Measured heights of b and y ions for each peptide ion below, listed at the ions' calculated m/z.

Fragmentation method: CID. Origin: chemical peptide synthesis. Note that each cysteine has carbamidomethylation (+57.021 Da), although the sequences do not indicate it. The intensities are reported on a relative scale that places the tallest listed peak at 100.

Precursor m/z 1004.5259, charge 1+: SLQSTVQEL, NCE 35
873.431:100 b8;616.330:42 b6;744.389:22 b7;
804.410:21 y7;676.351:10 y6;488.271:9 y4;
389.203:7 y3;517.262:7 b5;416.214:5 b4;
589.319:5 y5;329.182:4 b3

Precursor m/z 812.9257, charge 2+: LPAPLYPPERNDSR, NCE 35
1363.700:100 b12;262.151:38 y2;672.339:20 y11^2;
756.384:19 y13^2;707.857:15 y12^2;970.470:13 y8;
655.381:7 b6;647.322:6 y5;776.365:5 y6;
978.529:5 b9;682.354:3 b12^2;379.234:2 b4;
491.221:2 y4;752.434:2 b7;1133.533:2 y9;
1134.631:2 b10;1343.670:2 y11;1450.733:2 b13;
492.318:1 b5;567.819:1 b10^2;725.870:1 b13^2;
873.417:1 y7

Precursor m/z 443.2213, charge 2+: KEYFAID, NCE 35
752.398:100 b6;639.314:35 b5;376.703:24 b6^2;
134.045:14 y1;247.129:10 y2;421.208:6 b3;
568.277:4 b4;465.234:3 y4;318.166:2 y3;
628.298:2 y5

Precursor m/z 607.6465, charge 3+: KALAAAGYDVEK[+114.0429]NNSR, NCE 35
861.446:100 b9;480.761:68 b10^2;490.237:59 y4;
846.919:48 y15^2;732.375:44 y5;960.486:31 y7;
811.400:28 y14^2;366.691:27 y5^2;666.351:21 b12^2;
719.339:21 y12^2;683.821:19 y11^2;376.194:17 y3;
754.858:17 y13^2;431.212:16 y6^2;583.356:16 b7;
746.420:16 b8;455.298:15 b5;648.302:14 y10^2;
538.260:13 y8^2;526.335:12 b6;1089.557:12 b11;
262.151:10 y2;384.261:8 b4;780.394:8 b14^2;
723.373:7 b13^2;1075.513:7 y8;619.792:4 y9^2;
313.223:3 b3;823.910:3 b15^2;1295.597:3 y10;
200.139:2 b2;545.282:2 b11^2;1238.576:1 y9

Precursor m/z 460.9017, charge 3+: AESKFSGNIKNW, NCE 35
590.809:100 y10^2;201.087:11 b2;447.235:8 y3;
655.330:7 y11^2;560.319:4 y4;588.804:4 b11^2;
547.293:3 y9^2;205.097:2 y1;319.140:2 y2;
337.685:2 y5^2;411.193:2 b8^2;821.379:2 b8;
280.663:1 y4^2;707.336:1 b7

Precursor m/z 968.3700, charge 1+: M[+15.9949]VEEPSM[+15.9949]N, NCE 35
464.181:100 y4;836.316:33 b7;593.224:18 y5;
722.266:5 y6;367.128:4 y3;376.154:3 b3;
689.281:3 b6;505.196:2 b4;280.096:1 y2

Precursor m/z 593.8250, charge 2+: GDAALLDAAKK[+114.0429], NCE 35
646.352:100 y5;759.436:99 y6;460.288:77 y3;
541.298:48 b6;463.751:44 b10^2;531.325:43 y4;
472.282:42 y8^2;428.214:35 b5;798.399:32 b9;
872.520:32 y7;507.801:30 y9^2;389.251:28 y2;
565.314:28 y10^2;261.156:23 y1;727.362:21 b8;
315.130:20 b4;926.494:17 b10;656.325:16 b7;
943.557:15 y8;244.093:9 b3;436.764:3 y7^2;
1014.594:2 y9

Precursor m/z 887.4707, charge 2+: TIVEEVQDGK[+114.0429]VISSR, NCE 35
860.495:100 y7;1103.580:96 y9;975.522:84 y8;
780.405:70 y13^2;349.183:63 y3;561.336:60 y5;
462.267:52 y4;1425.758:52 b12;1202.649:48 y10;
1312.674:25 b11;1331.691:25 y11;730.871:23 y12^2;
1213.606:23 b10;671.361:22 b6;914.447:22 b8;
572.293:19 b5;803.473:14 y6;1460.734:12 y12;
799.420:11 b7;1512.790:10 b13;443.250:7 b4;
601.828:7 y10^2;666.349:7 y11^2;314.207:6 b3;
1559.802:6 y13;971.468:5 b9;1599.822:5 b14;
262.151:4 y2;800.415:3 b14^2;836.947:3 y14^2;
552.294:2 y9^2;756.899:2 b13^2;607.307:1 b10^2;
713.383:1 b12^2

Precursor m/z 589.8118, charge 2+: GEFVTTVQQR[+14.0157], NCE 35
746.416:100 y6;445.252:66 y3;645.368:54 y5;
433.208:38 b4;496.780:35 y8^2;544.320:35 y4;
334.140:32 b3;534.256:27 b5;734.372:25 b7;
845.484:24 y7;317.193:17 y2;635.304:17 b6;
862.430:10 b8;990.489:8 b9;189.135:4 y1;
992.552:4 y8;187.071:2 b2;423.246:2 y7^2;
373.711:1 y6^2

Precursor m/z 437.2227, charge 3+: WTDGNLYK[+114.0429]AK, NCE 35
425.743:100 y6^2;460.288:99 y3;623.351:54 y4;
403.161:48 b3;574.226:34 b5;687.310:31 b6;
312.179:24 y4^2;511.767:24 y8^2;218.150:21 y2;
368.721:16 y5^2;562.291:13 y9^2;546.759:8 b8^2;
288.134:7 b2;454.253:7 y7^2;582.278:7 b9^2;
147.113:4 y1;230.648:4 y3^2;736.435:2 y5;
850.373:1 b7

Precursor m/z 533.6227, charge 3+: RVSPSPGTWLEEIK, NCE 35
527.294:100 b5;726.878:24 b13^2;631.366:18 y5;
518.282:17 y4;260.197:12 y2;391.711:8 b8^2;
817.445:8 y6;670.336:6 b12^2;343.209:5 b3;
409.226:5 y6^2;484.751:5 b9^2;389.239:4 y3;
541.293:4 b10^2;605.814:4 b11^2;782.416:4 b8;
264.150:3 b5^2;341.188:2 b7^2;459.750:2 y7^2;
681.368:2 b7;918.493:2 y7;975.515:2 y8;
256.177:1 b2;968.495:1 b9

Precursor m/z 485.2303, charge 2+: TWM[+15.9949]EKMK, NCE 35
682.326:100 y5;288.134:43 b2;406.248:27 y3;
412.177:25 b6^2;434.706:25 y6^2;823.348:25 b6;
435.170:23 b3;535.291:18 y4;278.153:9 y2;
564.212:9 b4;147.113:5 y1;692.307:5 b5;
341.667:4 y5^2;346.657:4 b5^2;868.406:4 y6

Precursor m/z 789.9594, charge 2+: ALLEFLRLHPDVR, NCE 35
1305.731:100 b11;274.187:43 y2;1093.652:10 b9;
736.410:5 y6;486.267:4 y4;576.835:4 y9^2;
623.326:3 y5;653.369:3 b11^2;843.509:3 b7;
1404.800:3 b12;754.441:2 y12^2;956.593:2 b8;
702.904:1 b12^2